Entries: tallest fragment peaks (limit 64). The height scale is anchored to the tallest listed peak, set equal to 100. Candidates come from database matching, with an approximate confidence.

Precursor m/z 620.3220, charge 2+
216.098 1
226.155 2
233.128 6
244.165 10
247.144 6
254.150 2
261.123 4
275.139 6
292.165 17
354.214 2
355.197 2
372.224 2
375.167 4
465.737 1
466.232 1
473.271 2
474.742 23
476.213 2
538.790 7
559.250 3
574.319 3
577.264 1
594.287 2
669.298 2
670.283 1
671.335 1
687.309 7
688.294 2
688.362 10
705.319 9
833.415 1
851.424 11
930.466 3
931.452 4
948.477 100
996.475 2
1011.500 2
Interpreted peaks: 244.165: y2, 372.224: y3, 473.271: y4, 574.319: y5, 688.362: y6, 851.424: y7, 948.477: y8, 474.742: y8^2, 538.790: y9^2, 292.165: b2, 996.475: b8, 226.155: y2-18, 354.214: y3-18, 355.197: y3-17, 671.335: y6-17, 833.415: y7-18, 930.466: y8-18, 931.452: y8-17, 465.737: y8-18^2, 466.232: y8-17^2, 275.139: b2-17, 216.098: NT internal, 233.128: PY-28 internal, 261.123: PY internal, 375.167: PYN internal, 476.213: PYNT internal, 577.264: PYNTT internal, 705.319: PYNTTQ internal
Best hit: YKPYNTTQPK - 0.99
Modified residues: none; Molecular formula: C57H86N14O17; Mass error: -0.1 ppm; Matched intensity: 90%; Cleavages seen: 8 of 9; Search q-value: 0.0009; Protein: NADH dehydrogenase [ubiquinone] 1 alpha subcomplex subunit (CTHT_0027690, G0S775); Location: 231-240; Order taken from the database: P9-K10

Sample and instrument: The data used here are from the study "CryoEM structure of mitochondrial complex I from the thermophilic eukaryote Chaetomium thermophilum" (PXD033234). organism=Thermochaetoides thermophila. Recorded for this sample: material: purified mitochondrial complex I. Digest: trypsin. Measured on Orbitrap Fusion Lumos (HCD).